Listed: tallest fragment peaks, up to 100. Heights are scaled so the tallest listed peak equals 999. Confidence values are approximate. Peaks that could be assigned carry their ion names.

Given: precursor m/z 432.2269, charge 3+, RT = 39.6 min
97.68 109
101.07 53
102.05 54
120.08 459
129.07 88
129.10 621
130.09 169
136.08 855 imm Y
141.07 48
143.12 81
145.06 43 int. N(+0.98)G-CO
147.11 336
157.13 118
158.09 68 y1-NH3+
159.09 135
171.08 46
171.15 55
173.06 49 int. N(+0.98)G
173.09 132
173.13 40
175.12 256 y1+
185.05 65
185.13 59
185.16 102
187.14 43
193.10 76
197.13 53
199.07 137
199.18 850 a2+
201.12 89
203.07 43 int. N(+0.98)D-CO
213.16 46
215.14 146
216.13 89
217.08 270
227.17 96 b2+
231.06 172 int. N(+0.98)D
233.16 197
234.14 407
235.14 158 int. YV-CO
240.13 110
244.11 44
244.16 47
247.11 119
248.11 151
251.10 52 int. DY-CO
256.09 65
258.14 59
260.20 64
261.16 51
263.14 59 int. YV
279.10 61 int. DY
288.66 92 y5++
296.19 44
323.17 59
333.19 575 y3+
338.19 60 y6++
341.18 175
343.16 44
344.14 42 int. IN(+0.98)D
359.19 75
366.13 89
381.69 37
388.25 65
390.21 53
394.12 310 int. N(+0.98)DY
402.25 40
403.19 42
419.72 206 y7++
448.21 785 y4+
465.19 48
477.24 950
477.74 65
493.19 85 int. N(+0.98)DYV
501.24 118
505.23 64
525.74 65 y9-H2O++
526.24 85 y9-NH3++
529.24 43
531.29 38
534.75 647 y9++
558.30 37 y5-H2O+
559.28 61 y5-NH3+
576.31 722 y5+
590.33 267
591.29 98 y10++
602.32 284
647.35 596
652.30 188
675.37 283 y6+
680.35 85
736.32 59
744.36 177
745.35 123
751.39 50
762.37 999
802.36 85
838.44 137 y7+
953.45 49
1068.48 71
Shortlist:
1. LIN(+0.98)DYVKN(+0.98)GTR	0.98
Modifications: deamidation on N3 and deamidation on N8; Chemical formula: C56H91N15O20; Calculated mass: 1293.6565 Da; Precursor mass error: +1.8 ppm; Species: Homo sapiens; Precursor neutral mass: 1293.659 Da

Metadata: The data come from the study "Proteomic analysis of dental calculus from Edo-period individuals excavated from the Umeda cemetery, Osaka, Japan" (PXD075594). Taxon: Homo sapiens. Calculus (<10 mg) decalcified with EDTA (Tryps-IN protocol); EDTA supernatant and washed pellet fractions digested with trypsin and Lys-C, C18 StageTip cleanup; LC-MS/MS on Orbitrap Q Exactive Plus. Sample conditions: material: dental calculus (archaeological). Digested with trypsin. Run on Q Exactive Plus, fragmented with HCD.